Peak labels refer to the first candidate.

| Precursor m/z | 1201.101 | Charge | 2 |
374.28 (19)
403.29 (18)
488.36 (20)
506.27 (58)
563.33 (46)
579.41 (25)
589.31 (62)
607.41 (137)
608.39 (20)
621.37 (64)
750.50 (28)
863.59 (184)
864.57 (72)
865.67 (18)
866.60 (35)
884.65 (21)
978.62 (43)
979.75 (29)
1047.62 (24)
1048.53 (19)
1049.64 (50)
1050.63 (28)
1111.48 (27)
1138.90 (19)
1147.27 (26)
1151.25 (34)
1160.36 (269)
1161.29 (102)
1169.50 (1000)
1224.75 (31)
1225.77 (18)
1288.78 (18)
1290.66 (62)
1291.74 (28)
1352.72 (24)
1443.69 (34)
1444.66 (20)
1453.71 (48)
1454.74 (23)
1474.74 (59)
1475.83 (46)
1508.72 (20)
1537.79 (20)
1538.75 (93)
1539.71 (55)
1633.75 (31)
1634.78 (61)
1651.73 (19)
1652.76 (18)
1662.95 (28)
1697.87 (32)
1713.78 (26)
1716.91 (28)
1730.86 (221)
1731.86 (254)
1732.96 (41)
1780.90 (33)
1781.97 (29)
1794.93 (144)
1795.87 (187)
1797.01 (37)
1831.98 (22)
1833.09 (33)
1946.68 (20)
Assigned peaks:
y3: 403.29
y5: 621.37
y6: 750.50
y7: 863.59
y8: 978.62
y9: 1049.64
y11: 1290.66
y12: 1453.71
y14: 1697.87
y15: 1794.93
b2: 506.27
b3: 607.41
b7: 1111.48
b8: 1224.75
b9: 1352.72
b11: 1538.75
b12: 1651.73
b13: 1780.90
b2-H2O: 488.36
b12-H2O: 1633.75
b12-NH3: 1634.78
a3: 579.41
b3 isotope: 608.39
y7 isotope: 864.57
y8 isotope: 979.75
y9 isotope: 1050.63
b8 isotope: 1225.77
y11 isotope: 1291.74
y12 isotope: 1454.74
b11 isotope: 1539.71
b12 isotope: 1652.76
b13 isotope: 1781.97
y15 isotope: 1795.87
Best hit: (itraq8)-SNTPPM(ox)YLQADIEAFDIR (0.99)
Mods: an iTRAQ 8-plex tag on the N-terminus and oxidation on M6 | Chemical formula: C99[13C]7H165N26[15N]O34S | Monoisotopic mass: 2400.1938 Da | Matched intensity: 40% | Cleavages seen: 12 of 17 | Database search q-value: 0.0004 | Observed mass: 2400.187 Da | Order not fixed by the main ion series: S1-N2, P5-M6, A14-F15, D16-R18

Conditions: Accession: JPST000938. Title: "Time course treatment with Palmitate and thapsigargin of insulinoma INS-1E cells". Sample origin: Rattus rattus. Sample details: material: INS-1E insulinoma cells; strain: INS-1E. Digestion enzyme: trypsin. The mass spectrometer used was LTQ Orbitrap Velos, with CID as the fragmentation method. Expect fragment mass errors of up to 0.5 m/z.